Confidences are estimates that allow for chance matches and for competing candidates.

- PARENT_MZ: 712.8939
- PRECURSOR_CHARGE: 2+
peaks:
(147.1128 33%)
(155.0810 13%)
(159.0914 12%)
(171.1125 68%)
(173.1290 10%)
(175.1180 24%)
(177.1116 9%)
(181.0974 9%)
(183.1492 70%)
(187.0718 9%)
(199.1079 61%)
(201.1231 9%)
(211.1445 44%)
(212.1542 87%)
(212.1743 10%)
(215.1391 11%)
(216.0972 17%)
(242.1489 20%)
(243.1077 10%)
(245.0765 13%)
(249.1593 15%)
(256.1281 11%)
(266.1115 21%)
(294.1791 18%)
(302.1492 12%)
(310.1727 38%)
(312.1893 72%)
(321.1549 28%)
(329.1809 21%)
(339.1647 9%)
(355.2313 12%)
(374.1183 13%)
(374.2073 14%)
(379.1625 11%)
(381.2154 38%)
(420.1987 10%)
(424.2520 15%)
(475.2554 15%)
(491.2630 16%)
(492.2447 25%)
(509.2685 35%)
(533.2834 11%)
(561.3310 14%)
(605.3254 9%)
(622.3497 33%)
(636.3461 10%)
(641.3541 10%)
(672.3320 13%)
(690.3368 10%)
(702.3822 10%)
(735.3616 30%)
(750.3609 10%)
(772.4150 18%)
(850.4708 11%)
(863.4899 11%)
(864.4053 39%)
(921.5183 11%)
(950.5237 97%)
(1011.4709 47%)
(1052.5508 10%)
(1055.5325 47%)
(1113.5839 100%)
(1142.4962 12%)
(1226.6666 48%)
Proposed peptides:
1. TPLYSQLLQAYK (99%)
Chemical formula: C67H105N15O19 | Precursor mass error: +1.5 ppm | Backbone bonds with an ion: 10 of 11 | From protein: Mediator of RNA polymerase II transcription subunit 27 (MED27, Q6P2C8) | Protein positions: 101-112 | Measured neutral mass: 1423.773 Da
Assigned peaks:
| m/z | ion |
|---|---|
| 147.1128 | y1 |
| 310.1727 | y2 |
| 381.2154 | y3 |
| 509.2685 | y4 |
| 622.3497 | y5 |
| 863.4899 | y7 |
| 950.5237 | y8 |
| 1113.5839 | y9 |
| 1226.6666 | y10 |
| 199.1079 | b2 |
| 312.1893 | b3 |
| 475.2554 | b4 |
| 690.3368 | b6 |
| 492.2447 | y4-NH3 |
| 605.3254 | y5-NH3 |
| 181.0974 | b2-H2O |
| 294.1791 | b3-H2O |
| 672.3320 | b6-H2O |
| 171.1125 | a2 |
| 183.1492 | int PL-CO |
| 211.1445 | int PL |
| 216.0972 | int SQ |
| 242.1489 | int QL |
| 329.1809 | int SQL |
| 355.2313 | int QLL |
| 374.2073 | int PLY |

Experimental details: Sample organism: Homo sapiens. Experimental condition: material: cells; extract: streptavidin pull-down of biotinylated proteins. The protein sample was treated with trypsin for digestion. The peptides were measured on Q Exactive HF. Note that fragments of known charge are reported as if singly charged.